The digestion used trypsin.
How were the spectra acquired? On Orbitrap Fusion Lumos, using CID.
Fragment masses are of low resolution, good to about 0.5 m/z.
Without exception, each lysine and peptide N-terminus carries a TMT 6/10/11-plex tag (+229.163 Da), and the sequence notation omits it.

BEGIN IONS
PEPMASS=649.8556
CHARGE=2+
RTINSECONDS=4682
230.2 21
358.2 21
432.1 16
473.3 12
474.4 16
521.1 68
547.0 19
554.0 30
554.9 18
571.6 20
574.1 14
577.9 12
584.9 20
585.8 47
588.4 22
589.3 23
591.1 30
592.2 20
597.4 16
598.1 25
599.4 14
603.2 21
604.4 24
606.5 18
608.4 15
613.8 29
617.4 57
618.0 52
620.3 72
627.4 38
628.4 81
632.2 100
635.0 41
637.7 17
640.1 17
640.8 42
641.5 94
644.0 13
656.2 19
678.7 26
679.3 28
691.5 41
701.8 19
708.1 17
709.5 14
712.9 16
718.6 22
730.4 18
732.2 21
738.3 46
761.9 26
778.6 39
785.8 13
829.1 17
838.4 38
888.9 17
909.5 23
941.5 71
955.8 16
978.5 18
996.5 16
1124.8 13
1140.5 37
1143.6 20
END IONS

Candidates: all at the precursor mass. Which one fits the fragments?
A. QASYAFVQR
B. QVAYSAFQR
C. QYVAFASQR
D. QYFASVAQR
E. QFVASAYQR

(C)
Count of matched b and y ions: 6 for A, 8 for B, 12 for C, 7 for D and 5 for E.

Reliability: near certain
Assignments: b1 (358.2), b2 (521.1), b3-NH3 (603.2), y5 (608.4), b3 (620.3), prec-H2O^2+ (640.8), y6 (679.3), b4 (691.5), y7 (778.6), b5 (838.4), b6 (909.5), y8 (941.5), b7-H2O (978.5), b7 (996.5), b8 (1124.8)